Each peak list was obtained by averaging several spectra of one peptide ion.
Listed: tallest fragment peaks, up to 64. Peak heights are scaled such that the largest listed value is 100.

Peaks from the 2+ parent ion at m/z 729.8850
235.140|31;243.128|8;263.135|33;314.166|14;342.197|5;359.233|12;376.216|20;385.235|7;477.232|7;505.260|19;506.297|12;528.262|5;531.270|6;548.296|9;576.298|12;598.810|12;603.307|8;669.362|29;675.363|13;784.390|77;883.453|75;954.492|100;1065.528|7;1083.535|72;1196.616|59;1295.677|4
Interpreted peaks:
| m/z | ion |
|---|---|
| 359.233 | y3 |
| 506.297 | y4 |
| 669.362 | y5 |
| 784.390 | y6 |
| 883.453 | y7 |
| 954.492 | y8 |
| 1083.535 | y9 |
| 1196.616 | y10 |
| 598.810 | y10++ |
| 1295.677 | y11 |
| 263.135 | b2 |
| 376.216 | b3 |
| 505.260 | b4 |
| 576.298 | b5 |
| 675.363 | b6 |
| 1065.528 | y9-H2O |
| 235.140 | a2 |
| 548.296 | a5 |
| 243.128 | int(LE) |
| 314.166 | int(LEA) |
| 342.197 | int(VLE) |
What it could be:
1. YVLEAVDYFLAR	0.99
PTMs: none | Molecular formula: C70H103N15O19 | Cleavages seen: 9 of 11 | Order not fixed by the main ion series: L10-R12

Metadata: The biological source of the sample is Zea mays. Fragmentation mode: CID.